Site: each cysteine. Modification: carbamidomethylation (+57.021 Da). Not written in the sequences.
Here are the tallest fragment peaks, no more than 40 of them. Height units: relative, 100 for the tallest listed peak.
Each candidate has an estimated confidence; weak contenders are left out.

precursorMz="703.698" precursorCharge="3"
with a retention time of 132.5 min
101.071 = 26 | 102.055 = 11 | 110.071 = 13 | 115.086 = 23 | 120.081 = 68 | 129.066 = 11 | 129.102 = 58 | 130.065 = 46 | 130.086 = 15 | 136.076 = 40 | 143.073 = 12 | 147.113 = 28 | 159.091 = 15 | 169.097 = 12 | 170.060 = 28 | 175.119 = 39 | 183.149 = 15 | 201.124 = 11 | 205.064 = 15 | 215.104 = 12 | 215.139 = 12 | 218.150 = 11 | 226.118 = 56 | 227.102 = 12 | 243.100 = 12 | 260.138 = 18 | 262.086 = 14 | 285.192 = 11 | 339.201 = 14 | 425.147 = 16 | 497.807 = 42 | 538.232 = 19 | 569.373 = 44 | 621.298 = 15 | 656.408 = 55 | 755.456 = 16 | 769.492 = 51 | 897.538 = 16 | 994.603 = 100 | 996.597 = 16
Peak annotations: 175.12 y1 +R, 569.37 y5, 285.19 y5^2, 656.41 y6 +S, 769.49 y7 +L, 994.60 y9 +PQ, 497.81 y9^2, 205.06 b2 +M[Oxidation]G, 262.09 b3 +G, 425.15 b4 +Y, 538.23 b5 +L, 621.30 b6-CH4SO, 169.10 internal-AP, 201.12 internal-LS, 226.12 internal-PQ, 339.20 internal-PQL, 101.07 imm. Q, 120.08 imm. F, 136.08 imm. Y
Best hit: M[Oxidation]GGYLFSGSQAPQLSPALLR
Est. probability: 99%
Alternative assignments: nothing close
Mods: oxidation on M1
Protein match: F-box/LRR-repeat protein 12 (FBXL12, Q9NXK8)
Location: 76-95
Organism: Homo sapiens
Neutral mass: 2108.072 Da

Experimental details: Sampled organism(s): Homo sapiens. Conditions of this sample: strain: primary erythroid progenitor (CFU-E) cells; material: whole cell lysate; clinical group: healthy donor; treatment: unstimulated, growth factor deprived; method: label-free LC-MS/MS, Q Exactive. Proteolysis: trypsin. Acquired with HCD fragmentation.